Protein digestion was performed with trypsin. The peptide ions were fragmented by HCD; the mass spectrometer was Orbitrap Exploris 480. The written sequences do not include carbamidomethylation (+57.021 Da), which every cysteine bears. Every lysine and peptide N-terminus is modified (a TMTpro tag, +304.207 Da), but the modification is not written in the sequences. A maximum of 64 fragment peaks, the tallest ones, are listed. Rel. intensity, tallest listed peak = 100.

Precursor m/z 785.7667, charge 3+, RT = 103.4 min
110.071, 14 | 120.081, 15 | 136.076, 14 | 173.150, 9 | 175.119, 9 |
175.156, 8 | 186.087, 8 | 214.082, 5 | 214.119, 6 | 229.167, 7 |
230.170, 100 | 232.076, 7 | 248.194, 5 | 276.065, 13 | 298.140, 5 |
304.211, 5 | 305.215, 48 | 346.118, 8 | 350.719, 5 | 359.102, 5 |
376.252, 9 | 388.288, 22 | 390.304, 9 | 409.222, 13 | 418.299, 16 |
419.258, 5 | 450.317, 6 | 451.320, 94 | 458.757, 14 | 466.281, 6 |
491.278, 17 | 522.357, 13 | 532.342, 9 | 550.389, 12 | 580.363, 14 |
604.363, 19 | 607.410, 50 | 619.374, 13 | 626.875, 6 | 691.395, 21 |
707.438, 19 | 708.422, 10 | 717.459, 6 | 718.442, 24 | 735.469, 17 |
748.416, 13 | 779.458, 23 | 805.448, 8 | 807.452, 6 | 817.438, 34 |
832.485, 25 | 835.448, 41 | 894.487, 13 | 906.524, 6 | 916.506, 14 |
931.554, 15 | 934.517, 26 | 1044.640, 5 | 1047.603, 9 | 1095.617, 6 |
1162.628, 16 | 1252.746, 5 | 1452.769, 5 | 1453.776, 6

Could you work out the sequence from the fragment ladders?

The precursor has m/z 785.7667 and charge 3+, which gives a neutral mass of 2354.278 Da.

y series, read from the C-terminus, beginning at water plus a proton (19.018):
y1 451.320: +432.302 = K(+304.21)
y2 550.389: +99.069 = V
y3 607.410: +57.021 = G
y4 735.469: +128.059 = Q
What is left from the last y ion to MH+: 1619.82 = a stretch of undetermined residues

b series (read from the N-terminus; start 1.007, a proton):
b1 376.252: +375.245 = A with the terminal +304.21
b2 491.278: +115.026 = D
b3 604.363: +113.085 = L/I
b4 691.395: +87.032 = S
b5 748.416: +57.021 = G
b6 835.448: +87.032 = S
b7 934.517: +99.069 = V
b8 1047.603: +113.086 = L/I
b9 1162.628: +115.025 = D

Across the two ladders, b 1162.628 to the complement of y 735.469: 458.20 = a stretch of undetermined residues

Result: ADLSGSVLD(458.20 Da)QGVK, incomplete where a mass is shown. L is written for L/I.

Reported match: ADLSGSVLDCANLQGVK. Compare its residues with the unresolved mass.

The gap of 458.20 is C[+57.0215]ANL, calculated 458.195.
Total: 2354.276 Da calculated, 2354.278 Da from the precursor.

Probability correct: 99%
Peaks accounted for:
451.320,y1
550.389,y2
607.410,y3
304.211,y3++
735.469,y4
376.252,b1
491.278,b2
604.363,b3
691.395,b4
748.416,b5
835.448,b6
934.517,b7
1047.603,b8
1162.628,b9
717.459,y4-H2O
718.442,y4-NH3
817.438,b6-H2O
916.506,b7-H2O
807.452,a6
906.524,a7
186.087,AN internal
232.076,CA internal
276.065,DC internal
346.118,CAN internal
305.215,cleaved tag